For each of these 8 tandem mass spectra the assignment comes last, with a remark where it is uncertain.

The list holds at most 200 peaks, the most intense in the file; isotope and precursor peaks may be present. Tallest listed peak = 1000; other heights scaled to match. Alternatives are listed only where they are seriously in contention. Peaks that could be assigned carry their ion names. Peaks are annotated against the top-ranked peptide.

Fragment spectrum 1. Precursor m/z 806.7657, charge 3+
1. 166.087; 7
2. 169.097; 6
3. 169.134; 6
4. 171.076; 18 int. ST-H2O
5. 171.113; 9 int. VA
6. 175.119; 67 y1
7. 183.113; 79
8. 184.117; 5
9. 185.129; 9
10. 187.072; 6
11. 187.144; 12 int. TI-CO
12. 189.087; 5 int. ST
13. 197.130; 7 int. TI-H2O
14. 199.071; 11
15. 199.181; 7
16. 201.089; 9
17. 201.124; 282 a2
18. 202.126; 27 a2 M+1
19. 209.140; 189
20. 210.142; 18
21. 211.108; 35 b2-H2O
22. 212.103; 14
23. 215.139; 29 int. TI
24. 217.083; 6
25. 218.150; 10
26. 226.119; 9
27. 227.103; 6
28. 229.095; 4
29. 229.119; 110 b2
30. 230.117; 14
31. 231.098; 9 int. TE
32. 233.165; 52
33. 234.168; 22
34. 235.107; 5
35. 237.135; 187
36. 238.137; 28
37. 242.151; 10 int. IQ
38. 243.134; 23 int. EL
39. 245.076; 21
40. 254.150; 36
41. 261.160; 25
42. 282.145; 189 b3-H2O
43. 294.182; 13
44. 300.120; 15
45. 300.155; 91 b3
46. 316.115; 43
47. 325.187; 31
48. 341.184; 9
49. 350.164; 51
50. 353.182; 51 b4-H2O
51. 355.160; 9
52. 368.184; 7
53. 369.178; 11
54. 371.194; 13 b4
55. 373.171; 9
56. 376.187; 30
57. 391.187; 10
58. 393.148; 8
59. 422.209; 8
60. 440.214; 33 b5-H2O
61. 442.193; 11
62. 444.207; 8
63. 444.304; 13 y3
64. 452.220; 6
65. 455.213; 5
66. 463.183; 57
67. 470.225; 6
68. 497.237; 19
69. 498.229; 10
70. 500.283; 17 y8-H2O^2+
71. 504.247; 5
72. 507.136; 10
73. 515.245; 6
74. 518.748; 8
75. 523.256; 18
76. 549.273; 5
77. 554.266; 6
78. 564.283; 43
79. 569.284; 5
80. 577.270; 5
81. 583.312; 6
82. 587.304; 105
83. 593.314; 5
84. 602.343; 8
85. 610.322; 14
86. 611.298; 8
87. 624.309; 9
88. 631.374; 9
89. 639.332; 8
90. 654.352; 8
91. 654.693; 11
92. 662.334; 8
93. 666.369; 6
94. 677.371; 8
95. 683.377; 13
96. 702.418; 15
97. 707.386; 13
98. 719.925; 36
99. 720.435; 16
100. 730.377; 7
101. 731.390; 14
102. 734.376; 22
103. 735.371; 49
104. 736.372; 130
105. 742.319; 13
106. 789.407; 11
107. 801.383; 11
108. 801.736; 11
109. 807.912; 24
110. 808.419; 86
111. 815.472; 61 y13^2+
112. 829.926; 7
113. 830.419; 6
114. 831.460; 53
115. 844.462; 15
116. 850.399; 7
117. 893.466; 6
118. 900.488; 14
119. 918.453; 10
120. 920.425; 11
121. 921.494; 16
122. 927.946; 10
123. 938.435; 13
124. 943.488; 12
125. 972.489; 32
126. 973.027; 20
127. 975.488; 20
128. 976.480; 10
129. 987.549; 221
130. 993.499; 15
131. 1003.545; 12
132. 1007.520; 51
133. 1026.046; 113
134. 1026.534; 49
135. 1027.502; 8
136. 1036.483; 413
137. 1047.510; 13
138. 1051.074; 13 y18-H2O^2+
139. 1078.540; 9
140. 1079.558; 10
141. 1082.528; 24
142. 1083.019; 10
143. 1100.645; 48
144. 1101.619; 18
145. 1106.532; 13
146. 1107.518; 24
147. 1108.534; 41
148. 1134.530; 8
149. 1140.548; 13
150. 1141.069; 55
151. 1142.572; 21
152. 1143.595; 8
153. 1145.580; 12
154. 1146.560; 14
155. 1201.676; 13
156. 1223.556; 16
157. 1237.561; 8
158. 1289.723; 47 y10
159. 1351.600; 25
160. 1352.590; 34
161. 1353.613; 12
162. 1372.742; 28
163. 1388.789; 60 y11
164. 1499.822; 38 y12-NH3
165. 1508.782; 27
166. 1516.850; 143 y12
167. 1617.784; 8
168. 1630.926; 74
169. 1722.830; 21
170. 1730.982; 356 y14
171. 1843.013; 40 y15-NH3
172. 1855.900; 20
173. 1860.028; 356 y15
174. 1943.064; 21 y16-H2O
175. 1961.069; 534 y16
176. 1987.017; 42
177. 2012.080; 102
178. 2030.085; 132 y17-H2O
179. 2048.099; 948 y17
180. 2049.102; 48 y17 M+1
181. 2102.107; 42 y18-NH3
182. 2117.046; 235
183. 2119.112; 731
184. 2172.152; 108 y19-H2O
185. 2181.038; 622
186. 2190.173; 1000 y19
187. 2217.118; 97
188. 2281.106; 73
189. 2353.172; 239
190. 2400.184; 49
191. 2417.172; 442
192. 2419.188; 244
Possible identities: {"EVAASTETIQVSK(cam)TELTELRR": "tentative", "EVAASTETIQVSKTE(cam)LTELRR": "doubtful", "EVAASTETIQVSKTELTE(cam)LRR": "doubtful"}
The peaks do not settle the modification site.
Measured neutral mass: 2417.275 Da

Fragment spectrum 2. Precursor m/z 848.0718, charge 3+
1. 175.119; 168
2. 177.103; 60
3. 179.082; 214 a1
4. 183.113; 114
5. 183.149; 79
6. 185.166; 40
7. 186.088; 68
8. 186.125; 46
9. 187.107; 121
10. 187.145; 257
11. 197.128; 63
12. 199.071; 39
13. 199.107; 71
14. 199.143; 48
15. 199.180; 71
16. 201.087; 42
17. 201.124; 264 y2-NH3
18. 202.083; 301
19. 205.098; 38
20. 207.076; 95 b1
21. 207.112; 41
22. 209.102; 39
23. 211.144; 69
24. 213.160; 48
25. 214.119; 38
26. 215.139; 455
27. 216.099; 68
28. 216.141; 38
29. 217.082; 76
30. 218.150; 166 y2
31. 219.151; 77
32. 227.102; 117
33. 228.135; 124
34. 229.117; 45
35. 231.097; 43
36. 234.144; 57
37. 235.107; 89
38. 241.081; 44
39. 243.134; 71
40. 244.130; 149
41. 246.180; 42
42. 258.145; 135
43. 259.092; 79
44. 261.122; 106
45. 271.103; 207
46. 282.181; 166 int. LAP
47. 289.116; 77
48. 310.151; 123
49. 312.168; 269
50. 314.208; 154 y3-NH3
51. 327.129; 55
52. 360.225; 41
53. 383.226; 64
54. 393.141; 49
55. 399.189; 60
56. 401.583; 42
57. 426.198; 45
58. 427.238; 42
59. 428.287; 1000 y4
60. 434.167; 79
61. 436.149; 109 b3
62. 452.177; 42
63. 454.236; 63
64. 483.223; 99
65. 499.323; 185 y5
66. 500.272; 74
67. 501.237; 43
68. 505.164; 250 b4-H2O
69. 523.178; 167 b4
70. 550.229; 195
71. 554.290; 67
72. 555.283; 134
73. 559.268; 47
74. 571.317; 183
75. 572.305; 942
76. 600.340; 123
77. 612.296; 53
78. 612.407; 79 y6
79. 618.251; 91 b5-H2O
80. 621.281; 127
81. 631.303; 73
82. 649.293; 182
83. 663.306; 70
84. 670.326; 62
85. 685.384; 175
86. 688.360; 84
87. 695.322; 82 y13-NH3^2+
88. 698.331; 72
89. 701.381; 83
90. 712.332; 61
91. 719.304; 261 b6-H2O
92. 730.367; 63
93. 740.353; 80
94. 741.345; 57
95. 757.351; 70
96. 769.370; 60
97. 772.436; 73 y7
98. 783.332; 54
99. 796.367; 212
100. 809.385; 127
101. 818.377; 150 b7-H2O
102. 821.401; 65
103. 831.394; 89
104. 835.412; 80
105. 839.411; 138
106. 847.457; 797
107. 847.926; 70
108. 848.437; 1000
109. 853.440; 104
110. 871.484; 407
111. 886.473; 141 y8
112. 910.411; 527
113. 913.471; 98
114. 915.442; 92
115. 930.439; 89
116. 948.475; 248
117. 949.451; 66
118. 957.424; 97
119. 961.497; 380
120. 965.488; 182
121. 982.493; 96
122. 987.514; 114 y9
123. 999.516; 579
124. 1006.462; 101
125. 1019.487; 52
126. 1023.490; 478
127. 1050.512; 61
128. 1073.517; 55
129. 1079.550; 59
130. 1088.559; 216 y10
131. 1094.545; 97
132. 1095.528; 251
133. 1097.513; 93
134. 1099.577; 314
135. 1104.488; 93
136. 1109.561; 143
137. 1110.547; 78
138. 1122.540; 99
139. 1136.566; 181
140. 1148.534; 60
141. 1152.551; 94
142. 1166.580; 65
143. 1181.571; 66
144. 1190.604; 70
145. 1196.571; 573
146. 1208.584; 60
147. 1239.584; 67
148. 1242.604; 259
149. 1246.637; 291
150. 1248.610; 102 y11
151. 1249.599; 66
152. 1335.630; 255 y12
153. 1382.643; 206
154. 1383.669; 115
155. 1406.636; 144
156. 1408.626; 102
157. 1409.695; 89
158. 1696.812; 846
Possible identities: {"(carb)-YDNSLTVVSNASC(cam)TTNC(cam)LAPLAK": "fairly confident"}
Mods: carbamylation on the N-terminus, carbamidomethylation on C13 and carbamidomethylation on C17 | Calculated monoisotopic mass: 2541.1839 Da | Species: Danio rerio | Measured neutral mass: 2541.194 Da | Order taken from the database: D2-N3, L5-A11, P20-L21, A22-K23

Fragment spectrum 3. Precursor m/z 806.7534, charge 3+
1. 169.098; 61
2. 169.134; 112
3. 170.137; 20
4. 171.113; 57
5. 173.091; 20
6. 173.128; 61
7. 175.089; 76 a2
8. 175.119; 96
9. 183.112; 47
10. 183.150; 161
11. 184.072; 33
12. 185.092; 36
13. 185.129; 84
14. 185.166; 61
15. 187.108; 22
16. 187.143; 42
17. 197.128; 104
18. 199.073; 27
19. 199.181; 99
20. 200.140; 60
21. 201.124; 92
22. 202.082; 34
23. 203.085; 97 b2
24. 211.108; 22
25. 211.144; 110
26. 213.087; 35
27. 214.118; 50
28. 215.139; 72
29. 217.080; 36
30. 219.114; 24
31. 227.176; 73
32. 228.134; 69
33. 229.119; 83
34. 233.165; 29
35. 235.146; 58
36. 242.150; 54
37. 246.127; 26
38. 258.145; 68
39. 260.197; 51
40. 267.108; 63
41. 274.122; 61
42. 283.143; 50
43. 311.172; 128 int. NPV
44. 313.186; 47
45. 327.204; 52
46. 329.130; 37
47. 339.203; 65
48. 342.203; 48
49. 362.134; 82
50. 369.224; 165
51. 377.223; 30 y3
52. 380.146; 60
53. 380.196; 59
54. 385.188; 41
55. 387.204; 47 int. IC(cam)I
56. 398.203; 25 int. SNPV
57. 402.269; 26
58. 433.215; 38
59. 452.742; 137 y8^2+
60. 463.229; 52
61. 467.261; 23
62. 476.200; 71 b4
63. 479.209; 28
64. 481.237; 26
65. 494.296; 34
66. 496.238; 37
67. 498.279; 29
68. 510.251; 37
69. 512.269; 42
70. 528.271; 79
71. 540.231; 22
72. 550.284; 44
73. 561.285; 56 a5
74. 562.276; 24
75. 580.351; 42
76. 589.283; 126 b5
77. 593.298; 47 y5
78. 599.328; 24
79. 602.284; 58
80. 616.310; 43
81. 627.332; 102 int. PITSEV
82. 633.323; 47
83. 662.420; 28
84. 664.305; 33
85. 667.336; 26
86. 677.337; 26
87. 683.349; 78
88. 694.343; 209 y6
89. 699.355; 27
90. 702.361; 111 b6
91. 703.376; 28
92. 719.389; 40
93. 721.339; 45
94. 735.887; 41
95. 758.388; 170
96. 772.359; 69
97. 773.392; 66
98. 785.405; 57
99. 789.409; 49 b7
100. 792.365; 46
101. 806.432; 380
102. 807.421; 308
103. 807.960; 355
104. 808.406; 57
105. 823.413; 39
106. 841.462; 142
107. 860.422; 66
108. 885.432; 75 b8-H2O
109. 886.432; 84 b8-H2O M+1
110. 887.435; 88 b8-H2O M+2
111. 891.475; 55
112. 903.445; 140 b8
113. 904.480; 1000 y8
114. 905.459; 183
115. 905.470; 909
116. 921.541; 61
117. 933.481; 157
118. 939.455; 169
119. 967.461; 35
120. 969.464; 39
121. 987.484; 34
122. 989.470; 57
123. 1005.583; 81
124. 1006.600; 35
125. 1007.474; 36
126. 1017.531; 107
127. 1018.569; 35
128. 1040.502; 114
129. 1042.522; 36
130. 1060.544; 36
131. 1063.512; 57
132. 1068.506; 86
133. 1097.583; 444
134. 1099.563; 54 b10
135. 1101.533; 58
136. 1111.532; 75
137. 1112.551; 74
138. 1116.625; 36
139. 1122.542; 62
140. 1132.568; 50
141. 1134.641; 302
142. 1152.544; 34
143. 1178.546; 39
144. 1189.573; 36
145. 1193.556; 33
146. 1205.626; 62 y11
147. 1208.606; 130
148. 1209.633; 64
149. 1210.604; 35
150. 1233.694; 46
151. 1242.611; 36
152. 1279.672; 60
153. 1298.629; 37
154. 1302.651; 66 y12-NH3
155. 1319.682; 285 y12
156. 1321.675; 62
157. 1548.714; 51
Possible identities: {"AMIC(cam)IISNPVNSTIPITSEVMK": "confident"}
Mods: carbamidomethylation on C4 | Calculated monoisotopic mass: 2417.2368 Da | Species: Danio rerio | Measured neutral mass: 2417.238 Da | Order taken from the database: A1-M2, I3-C4, P9-V10, S12-I14, P15-I16, S18-E19, V20-K22

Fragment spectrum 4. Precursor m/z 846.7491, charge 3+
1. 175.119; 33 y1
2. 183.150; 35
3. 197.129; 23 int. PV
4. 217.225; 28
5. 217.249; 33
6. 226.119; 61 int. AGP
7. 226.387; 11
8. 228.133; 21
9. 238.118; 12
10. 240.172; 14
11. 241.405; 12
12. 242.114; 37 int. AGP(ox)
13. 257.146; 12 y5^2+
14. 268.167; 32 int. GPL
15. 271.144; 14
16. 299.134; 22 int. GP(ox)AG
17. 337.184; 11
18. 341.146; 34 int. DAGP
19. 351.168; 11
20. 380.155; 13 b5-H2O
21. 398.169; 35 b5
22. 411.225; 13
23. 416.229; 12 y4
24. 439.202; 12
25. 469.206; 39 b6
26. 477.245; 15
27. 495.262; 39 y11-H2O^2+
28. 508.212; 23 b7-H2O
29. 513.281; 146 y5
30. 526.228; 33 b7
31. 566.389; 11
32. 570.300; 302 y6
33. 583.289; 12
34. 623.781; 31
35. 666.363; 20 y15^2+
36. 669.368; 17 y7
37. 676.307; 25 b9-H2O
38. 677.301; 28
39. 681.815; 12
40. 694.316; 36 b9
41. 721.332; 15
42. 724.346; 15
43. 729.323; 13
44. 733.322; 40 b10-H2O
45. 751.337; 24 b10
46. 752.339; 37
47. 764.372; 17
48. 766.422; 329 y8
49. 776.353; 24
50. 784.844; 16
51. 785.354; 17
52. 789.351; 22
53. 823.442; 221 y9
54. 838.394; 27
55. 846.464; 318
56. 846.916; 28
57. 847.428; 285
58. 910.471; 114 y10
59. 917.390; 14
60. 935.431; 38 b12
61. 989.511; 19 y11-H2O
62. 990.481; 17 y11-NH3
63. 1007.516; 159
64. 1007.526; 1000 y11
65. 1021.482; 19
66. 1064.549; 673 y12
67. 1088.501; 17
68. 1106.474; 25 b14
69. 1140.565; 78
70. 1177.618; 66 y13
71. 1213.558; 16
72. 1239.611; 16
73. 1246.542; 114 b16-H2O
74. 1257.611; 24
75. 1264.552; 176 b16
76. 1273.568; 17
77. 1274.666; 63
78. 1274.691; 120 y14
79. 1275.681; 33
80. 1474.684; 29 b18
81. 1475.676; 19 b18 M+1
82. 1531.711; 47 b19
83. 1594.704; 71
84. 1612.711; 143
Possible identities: {"GDAGPAGPAGP(ox)AGNTGPLGPSGPVGPP(ox)GAR": "leaning"}
Measured neutral mass: 2537.225 Da

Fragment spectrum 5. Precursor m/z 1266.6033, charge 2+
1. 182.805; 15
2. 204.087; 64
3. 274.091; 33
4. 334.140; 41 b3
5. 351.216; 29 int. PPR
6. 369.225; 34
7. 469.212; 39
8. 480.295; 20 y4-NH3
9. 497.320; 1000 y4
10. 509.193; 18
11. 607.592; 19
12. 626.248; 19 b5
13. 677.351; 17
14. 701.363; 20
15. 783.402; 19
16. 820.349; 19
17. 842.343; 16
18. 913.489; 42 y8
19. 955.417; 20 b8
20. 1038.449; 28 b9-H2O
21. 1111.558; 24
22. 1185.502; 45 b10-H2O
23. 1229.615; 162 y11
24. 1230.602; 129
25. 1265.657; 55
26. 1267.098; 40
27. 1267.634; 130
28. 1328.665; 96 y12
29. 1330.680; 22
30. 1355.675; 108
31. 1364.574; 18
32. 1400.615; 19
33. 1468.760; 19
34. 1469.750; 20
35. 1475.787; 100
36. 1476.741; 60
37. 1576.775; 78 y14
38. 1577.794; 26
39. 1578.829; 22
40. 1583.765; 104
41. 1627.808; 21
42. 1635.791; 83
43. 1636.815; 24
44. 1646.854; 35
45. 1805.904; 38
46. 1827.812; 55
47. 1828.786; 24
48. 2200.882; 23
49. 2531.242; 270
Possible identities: {"FADYETDLTFVGC(cam)VGMLDPPRK via the M+1 peak": "fairly confident"}
Mods: carbamidomethylation on C13 | Calculated monoisotopic mass: 2530.1872 Da | Species: Danio rerio | Measured neutral mass: 2531.192 Da (M+1 peak) | Order taken from the database: F1-D3, Y4-E5, T6-L8, T9-F10, G12-V14, G15-D18, P19-K22

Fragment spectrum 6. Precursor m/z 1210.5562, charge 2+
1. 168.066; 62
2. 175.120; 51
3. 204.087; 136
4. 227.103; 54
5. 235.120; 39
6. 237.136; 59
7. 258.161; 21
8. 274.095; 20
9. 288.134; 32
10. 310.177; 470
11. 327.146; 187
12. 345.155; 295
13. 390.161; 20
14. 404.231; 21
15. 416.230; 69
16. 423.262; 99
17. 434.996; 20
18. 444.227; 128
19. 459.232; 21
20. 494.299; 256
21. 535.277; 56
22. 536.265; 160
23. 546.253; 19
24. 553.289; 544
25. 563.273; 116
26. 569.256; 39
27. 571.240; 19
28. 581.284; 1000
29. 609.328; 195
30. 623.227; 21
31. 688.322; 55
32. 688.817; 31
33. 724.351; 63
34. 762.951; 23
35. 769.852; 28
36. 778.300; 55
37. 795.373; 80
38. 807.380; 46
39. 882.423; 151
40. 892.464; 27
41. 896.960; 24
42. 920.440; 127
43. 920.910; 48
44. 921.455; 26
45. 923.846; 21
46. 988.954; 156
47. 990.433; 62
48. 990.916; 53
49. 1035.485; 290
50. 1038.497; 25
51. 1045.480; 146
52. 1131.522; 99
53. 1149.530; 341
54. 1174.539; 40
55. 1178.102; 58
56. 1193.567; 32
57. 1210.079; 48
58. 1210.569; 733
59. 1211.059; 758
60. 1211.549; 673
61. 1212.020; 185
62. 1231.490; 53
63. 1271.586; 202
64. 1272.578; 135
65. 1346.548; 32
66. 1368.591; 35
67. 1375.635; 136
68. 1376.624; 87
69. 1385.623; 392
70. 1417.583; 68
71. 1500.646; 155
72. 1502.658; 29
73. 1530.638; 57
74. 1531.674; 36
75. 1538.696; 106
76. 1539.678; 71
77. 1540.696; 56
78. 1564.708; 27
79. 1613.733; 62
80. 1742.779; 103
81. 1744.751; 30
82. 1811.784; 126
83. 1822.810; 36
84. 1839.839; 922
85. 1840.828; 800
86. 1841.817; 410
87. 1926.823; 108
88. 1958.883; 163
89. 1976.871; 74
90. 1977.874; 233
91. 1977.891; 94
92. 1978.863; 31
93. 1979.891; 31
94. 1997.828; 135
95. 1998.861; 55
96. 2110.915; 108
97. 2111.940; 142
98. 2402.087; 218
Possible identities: unknown
Measured neutral mass: 2419.098 Da

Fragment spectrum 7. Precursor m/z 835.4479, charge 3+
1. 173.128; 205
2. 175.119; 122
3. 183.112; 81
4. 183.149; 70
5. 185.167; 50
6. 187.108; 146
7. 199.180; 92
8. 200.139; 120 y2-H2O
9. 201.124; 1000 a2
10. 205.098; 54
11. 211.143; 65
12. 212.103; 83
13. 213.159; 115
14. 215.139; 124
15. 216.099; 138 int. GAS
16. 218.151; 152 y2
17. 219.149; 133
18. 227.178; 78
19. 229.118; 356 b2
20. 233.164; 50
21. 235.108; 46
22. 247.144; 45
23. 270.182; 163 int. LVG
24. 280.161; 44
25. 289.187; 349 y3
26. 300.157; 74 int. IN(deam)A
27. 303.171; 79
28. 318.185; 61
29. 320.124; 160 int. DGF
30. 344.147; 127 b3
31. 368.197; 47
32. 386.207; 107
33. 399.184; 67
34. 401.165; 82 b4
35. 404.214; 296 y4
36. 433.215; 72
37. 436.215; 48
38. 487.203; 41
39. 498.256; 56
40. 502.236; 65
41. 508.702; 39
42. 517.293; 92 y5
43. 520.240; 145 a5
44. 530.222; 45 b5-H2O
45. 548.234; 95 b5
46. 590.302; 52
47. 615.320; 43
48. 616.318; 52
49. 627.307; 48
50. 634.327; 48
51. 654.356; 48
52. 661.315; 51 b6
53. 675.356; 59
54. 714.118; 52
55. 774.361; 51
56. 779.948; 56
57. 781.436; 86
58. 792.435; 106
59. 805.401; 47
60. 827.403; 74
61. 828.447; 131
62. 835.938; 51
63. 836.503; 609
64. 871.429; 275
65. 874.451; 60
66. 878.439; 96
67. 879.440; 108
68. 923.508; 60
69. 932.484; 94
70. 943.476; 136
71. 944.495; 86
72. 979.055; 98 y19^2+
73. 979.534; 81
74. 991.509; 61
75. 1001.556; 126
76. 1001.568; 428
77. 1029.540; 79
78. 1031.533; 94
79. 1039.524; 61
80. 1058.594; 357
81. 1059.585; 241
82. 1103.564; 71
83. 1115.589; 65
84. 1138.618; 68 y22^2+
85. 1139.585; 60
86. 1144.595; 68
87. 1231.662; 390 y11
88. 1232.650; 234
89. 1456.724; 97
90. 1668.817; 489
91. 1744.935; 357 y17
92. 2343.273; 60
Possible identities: {"DLDGFLVGGASLKPEFIDIIN(deam)AKA": "fairly confident"}
Mods: deamidation on N21 | Calculated monoisotopic mass: 2503.3210 Da | Species: Danio rerio | Measured neutral mass: 2503.322 Da | Order taken from the database: D1-L2, G8-K13, P14-I19, K23-A24

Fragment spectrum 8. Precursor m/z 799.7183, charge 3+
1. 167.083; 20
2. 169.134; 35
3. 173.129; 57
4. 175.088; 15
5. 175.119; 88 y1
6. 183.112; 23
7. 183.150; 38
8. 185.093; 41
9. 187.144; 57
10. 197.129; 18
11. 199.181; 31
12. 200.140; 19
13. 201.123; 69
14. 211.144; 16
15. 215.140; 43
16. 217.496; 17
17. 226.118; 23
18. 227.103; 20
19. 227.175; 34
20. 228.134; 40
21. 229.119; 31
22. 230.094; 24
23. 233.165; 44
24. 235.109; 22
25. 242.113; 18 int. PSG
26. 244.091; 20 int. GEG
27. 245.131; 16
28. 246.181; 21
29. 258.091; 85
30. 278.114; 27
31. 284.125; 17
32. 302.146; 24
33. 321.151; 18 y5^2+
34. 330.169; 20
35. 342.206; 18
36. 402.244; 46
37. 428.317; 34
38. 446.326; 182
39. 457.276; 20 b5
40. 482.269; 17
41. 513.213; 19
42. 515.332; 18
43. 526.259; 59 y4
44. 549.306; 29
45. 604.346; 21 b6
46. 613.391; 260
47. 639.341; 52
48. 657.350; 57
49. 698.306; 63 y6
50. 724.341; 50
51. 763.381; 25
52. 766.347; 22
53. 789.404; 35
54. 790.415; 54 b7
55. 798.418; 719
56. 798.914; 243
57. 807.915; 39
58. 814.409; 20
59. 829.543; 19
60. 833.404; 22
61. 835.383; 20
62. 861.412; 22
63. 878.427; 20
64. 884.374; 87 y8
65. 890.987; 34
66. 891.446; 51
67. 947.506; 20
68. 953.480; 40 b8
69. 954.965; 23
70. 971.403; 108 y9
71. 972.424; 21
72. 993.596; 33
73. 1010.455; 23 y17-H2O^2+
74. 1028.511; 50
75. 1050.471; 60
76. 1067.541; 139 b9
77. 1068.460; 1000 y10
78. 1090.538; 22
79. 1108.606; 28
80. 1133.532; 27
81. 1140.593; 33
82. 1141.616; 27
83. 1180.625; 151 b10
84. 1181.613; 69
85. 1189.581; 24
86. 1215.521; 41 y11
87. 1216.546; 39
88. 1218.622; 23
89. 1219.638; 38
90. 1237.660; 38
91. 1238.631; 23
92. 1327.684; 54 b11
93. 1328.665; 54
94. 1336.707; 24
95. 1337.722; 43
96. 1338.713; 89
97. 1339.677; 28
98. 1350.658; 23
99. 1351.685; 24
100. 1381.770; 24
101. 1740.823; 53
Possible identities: {"KGTAVFWYNLFPSGEGDYSTR via the M+2 peak": "confident"}
Mods: none | Calculated monoisotopic mass: 2394.1281 Da | Measured neutral mass: 2396.133 Da (M+2 peak) | Order taken from the database: K1-V5, G14-E15, Y18-T20

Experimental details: Species sampled: Danio rerio. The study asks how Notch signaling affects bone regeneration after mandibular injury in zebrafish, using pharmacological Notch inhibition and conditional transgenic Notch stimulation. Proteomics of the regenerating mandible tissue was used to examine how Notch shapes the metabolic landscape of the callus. The peptides come from proteins digested with trypsin. Acquisition was done on Q Exactive HF. Fragment m/z values are singly charged equivalents where a charge could be assigned, and as recorded otherwise.